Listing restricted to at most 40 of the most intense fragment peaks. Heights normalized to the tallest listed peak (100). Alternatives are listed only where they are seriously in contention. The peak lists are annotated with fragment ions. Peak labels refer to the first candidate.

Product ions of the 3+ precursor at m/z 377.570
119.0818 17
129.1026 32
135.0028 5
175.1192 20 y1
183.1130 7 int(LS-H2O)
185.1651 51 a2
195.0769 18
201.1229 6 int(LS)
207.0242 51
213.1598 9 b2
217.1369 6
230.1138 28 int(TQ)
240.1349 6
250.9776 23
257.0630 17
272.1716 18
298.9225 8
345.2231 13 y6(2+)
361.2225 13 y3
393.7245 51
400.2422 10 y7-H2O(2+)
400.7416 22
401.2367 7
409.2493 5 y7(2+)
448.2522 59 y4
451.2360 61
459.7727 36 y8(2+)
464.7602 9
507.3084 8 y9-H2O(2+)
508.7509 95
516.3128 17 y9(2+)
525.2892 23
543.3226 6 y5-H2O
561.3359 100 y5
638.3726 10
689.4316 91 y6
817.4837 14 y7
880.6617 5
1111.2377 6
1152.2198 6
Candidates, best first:
#1 VLTQKLSSVR	0.99
Modifications: none
Calculated mass: 1129.6819 Da
Cleavages seen: 8 of 9
Protein: Thioredoxin-interacting protein (TXNIP, Q9H3M7)
Position in protein: 229-238
Measured neutral mass: 1129.688 Da
Residues whose order the peaks leave open: S8-V9

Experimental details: Species sampled: Homo sapiens. The proteins underwent trypsin digestion. Note that fragmentation was by HCD.